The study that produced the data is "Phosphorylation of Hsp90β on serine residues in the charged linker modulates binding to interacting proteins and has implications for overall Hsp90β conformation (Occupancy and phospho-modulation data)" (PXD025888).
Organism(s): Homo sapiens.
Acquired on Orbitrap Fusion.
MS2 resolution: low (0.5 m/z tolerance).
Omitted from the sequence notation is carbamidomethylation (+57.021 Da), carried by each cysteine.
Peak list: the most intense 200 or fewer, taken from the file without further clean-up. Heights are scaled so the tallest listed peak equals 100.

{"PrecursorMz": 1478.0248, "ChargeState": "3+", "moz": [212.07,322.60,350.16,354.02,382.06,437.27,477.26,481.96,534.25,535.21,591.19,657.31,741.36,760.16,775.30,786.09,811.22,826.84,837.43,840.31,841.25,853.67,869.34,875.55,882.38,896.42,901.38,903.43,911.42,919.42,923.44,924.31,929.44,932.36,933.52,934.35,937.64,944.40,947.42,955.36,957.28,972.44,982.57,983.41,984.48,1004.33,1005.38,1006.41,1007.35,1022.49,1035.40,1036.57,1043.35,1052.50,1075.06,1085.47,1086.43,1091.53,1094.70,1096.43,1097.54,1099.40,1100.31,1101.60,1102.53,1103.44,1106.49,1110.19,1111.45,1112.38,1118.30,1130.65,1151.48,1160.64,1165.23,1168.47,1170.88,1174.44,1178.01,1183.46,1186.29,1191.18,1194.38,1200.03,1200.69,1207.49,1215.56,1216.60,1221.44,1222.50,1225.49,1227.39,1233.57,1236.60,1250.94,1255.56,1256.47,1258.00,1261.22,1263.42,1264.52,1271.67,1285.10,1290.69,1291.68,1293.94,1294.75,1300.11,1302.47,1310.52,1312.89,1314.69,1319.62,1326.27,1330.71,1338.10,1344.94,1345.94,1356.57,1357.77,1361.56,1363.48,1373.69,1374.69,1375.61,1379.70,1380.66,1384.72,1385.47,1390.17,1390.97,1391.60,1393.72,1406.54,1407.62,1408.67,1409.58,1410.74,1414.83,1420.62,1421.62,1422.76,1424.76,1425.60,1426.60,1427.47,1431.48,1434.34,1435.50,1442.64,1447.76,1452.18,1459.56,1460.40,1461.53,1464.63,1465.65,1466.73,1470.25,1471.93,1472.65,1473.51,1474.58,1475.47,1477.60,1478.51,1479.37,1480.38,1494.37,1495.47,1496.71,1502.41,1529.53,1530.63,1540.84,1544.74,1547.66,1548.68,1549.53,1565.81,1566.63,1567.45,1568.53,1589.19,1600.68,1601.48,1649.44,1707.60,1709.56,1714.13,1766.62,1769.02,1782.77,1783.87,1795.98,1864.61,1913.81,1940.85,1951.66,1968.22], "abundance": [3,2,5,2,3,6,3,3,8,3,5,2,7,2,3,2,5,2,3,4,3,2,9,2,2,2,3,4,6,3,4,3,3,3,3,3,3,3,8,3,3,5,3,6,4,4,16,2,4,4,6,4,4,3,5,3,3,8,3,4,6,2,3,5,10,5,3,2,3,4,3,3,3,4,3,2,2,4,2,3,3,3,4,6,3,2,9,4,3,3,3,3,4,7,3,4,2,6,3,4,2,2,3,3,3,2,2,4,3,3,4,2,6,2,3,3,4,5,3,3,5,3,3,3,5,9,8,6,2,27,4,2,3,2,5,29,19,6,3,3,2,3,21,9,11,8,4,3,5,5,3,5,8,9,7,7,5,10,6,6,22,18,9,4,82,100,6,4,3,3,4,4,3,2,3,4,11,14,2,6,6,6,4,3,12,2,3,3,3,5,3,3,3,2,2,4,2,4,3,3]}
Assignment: no confident match